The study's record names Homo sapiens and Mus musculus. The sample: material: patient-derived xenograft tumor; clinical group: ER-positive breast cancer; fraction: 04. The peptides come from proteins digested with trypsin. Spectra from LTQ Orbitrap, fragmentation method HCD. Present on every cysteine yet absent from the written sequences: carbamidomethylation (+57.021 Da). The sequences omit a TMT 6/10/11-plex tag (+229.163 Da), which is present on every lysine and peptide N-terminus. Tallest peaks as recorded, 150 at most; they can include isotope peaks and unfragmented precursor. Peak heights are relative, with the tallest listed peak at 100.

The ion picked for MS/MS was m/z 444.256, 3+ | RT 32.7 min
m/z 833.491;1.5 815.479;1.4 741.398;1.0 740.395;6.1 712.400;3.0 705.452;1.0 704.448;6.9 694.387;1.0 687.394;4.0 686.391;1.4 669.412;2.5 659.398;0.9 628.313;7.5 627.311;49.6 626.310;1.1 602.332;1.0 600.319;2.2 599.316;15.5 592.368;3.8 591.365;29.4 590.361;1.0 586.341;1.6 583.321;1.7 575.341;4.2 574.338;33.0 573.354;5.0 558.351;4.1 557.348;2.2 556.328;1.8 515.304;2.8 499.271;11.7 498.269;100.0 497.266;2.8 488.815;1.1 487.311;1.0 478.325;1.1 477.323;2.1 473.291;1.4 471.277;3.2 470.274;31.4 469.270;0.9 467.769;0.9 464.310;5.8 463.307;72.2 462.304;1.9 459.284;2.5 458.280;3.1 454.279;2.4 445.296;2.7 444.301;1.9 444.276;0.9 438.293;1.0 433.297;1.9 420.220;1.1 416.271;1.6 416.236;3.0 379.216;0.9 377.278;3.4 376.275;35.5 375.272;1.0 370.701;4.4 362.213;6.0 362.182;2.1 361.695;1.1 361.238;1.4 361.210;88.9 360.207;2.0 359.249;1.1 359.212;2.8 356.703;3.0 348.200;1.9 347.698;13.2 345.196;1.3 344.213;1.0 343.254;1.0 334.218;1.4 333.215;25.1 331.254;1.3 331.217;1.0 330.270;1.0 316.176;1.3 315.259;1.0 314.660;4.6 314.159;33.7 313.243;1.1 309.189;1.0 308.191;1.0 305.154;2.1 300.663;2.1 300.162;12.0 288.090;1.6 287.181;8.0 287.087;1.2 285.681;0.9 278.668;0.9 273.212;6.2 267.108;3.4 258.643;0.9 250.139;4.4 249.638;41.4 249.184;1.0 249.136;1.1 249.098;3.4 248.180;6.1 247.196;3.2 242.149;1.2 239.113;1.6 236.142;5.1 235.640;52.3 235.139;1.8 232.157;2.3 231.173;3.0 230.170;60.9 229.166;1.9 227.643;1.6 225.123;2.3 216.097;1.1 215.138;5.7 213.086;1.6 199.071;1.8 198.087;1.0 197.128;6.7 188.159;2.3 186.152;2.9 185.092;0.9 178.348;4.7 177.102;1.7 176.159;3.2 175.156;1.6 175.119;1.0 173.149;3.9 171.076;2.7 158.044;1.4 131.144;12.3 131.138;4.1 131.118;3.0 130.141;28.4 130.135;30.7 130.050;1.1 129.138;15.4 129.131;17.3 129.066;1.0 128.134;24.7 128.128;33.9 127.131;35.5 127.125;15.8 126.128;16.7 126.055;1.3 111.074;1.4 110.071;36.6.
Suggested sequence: MHELQSK (0.99)
Monoisotopic mass: 1329.7481 Da | Explained intensity: 80% | Backbone bonds with an ion: 6 of 6 | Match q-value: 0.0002 | Source protein: A-kinase anchor protein 9 (AKAP9, Q99996) | Residues: 3405-3411 | Species: Homo sapiens | Residues whose order the peaks leave open: none
Matched peaks: b2 498.269, b1 361.210, y2 463.307, whole tag 230.170, b3 627.311, b2++ 249.638, imm. H 110.071, reporter ion 127.131, y1 376.275, reporter ion 128.128, b3++ 314.159, y3-NH3 574.338, a2 470.274, reporter ion 130.135, y3 591.365, reporter ion 130.141, a1 333.215, reporter ion 128.134, reporter ion 129.131, reporter ion 126.128, reporter ion 127.125, a3 599.316, reporter ion 129.138, reporter ion 131.144, b2 isotope 499.271, y3-H2O++ 287.181, b3 isotope 628.313, y4 704.448, b4 740.395, y2 isotope 464.310, y3-H2O 573.354, b3++ isotope 314.660, b2++ isotope 250.139, b4++ 370.701, y3-NH3 isotope 575.341, reporter ion 131.138, y3 isotope 592.368, HE internal 267.108, y1 isotope 377.278, HE-H2O internal 249.098, a2 isotope 471.277, whole tag isotope 231.173, a4 712.400, y2-H2O 445.296, y2++ 232.157, a3 isotope 600.319, b3-H2O++ 305.154, HE-CO internal 239.113, y5 833.491, a1 isotope 334.218, imm. H isotope 111.074, y5-H2O 815.479, LQ internal 242.149, y1-NH3 359.249, b4-H2O++ 361.695, QS internal 216.097, QS-H2O internal 198.087, y4 isotope 705.452, y4-NH3++ 344.213, b4 isotope 741.398